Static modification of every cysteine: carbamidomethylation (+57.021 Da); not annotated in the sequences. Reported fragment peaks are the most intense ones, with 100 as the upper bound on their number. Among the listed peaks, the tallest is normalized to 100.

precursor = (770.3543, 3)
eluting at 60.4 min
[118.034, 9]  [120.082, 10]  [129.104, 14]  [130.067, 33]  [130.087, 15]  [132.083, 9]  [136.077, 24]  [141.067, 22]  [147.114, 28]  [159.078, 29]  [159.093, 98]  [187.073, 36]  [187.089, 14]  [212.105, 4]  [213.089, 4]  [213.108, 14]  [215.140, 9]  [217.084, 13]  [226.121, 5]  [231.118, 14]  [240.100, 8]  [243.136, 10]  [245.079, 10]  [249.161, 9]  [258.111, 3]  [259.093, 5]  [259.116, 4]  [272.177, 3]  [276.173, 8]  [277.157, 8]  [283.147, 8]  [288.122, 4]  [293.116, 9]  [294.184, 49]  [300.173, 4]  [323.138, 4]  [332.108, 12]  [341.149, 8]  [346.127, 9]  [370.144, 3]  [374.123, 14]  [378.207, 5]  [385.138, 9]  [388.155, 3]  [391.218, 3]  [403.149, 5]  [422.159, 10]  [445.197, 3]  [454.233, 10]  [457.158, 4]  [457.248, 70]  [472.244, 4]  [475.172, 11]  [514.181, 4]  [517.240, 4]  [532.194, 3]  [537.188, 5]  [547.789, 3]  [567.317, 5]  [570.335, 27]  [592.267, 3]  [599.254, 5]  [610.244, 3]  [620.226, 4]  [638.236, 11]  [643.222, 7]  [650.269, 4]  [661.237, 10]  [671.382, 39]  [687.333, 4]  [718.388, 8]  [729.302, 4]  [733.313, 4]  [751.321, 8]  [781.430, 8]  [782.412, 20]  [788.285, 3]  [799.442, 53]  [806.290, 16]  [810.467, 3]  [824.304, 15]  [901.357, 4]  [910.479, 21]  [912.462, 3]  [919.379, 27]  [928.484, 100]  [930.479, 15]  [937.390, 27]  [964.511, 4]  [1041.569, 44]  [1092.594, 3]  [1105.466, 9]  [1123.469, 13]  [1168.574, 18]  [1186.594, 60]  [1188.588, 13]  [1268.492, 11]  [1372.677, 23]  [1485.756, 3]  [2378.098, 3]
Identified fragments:
Imm-F: 120.082
y1-H2O: 129.104
y1-NH3: 130.087
Imm-Y: 136.077
y1: 147.114
Imm-W: 159.093
internal TL: 215.140
internal TD: 217.084
internal EQ-H2O: 240.100
internal IE: 243.136
internal DE: 245.079
internal EQ: 258.111
internal EE: 259.093
internal LW-CO: 272.177
y2-H2O: 276.173
y2-NH3: 277.157
internal EY: 293.116
y2: 294.184
internal LW: 300.173
internal TDE: 346.127
internal DEE: 374.123
internal TLY: 378.207
y6-H2O^2: 391.218
internal EEY: 422.159
y3: 457.248
internal IEQT: 472.244
internal TDEE: 475.172
internal DEEY: 537.188
y4: 570.335
y5: 671.382
y6-H2O: 781.430
y6-NH3: 782.412
y6: 799.442
y7-H2O: 910.479
y7: 928.484
y8: 1041.569
b9: 1268.492
Suggested sequence: [+42.0106]-ETDEEYLWCIEQTLYFK [0.99]
Monoisotopic mass: 2308.0246 Da | Precursor mass error: +7.1 ppm | Explained intensity: 55% | Cleavages seen: 8 of 16 | Source protein: Adenosylhomocysteinase (AHCY, P23526) | Residues: 105-121 | Organism: Homo sapiens

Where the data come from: organism=Homo sapiens. The method of fragmentation was HCD.